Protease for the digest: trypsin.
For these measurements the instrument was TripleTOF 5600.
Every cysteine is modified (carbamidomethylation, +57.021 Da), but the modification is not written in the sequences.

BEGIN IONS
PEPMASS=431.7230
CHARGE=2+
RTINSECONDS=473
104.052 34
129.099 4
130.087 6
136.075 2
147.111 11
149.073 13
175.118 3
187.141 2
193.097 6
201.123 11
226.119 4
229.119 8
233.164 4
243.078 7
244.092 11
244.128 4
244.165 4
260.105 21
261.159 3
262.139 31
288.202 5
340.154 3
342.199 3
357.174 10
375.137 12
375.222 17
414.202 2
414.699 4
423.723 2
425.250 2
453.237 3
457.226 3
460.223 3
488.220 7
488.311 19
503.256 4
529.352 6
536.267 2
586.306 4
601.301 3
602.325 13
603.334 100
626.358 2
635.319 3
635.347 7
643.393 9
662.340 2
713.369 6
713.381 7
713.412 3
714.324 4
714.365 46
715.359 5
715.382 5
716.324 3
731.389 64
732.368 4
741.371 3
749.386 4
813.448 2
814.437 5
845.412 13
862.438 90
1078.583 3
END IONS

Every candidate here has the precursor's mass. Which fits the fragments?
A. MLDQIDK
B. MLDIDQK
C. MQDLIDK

C, i.e. MQDLIDK. A count of matched b and y ions gives 7 for A, 3 for B and 11 for C.

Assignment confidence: confident
Annotated peaks:
mz,ion
104.052,immonium M
130.087,y1-NH3
147.111,y1
201.123,int(DL-CO)
229.119,int(DL)
243.078,b2-NH3
244.092,int(QD)
244.128,y2-H2O
260.105,b2
262.139,y2
342.199,int(DLI)
357.174,int(QDL)
375.137,b3
375.222,y3
457.226,int(DLID)
460.223,a4
488.220,b4
488.311,y4
586.306,y5-NH3
601.301,b5
603.334,y5
713.381,y6-H2O
714.365,y6-NH3
716.324,b6
731.389,y6
862.438,p